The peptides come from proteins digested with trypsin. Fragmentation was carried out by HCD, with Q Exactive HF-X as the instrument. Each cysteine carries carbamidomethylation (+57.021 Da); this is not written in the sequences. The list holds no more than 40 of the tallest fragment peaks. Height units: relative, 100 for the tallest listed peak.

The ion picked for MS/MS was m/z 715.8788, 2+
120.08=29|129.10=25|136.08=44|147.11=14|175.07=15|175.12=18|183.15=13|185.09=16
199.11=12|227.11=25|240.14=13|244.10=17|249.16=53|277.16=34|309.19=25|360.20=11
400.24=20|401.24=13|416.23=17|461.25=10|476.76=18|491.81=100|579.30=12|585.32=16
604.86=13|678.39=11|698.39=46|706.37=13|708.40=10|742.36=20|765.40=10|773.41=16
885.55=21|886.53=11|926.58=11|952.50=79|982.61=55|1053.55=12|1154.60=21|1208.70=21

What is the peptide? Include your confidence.
YLTTPIYYPSGR (very strong)

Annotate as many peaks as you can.
imm Y at 136.08, y1 at 175.12, a2 at 249.16, b2 at 277.16, b3-H2O at 360.20, y4 at 416.23, b4-H2O at 461.25, y8²⁺ at 476.76, y5 at 579.30, y6 at 742.36, y8 at 952.50, y9 at 1053.55, y10 at 1154.60

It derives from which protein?
Methionine--tRNA ligase (metS, A0A1D2KGM5, Brochothrix thermosphacta), residues 9 to 20.

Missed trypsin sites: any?
Missed sites: 0.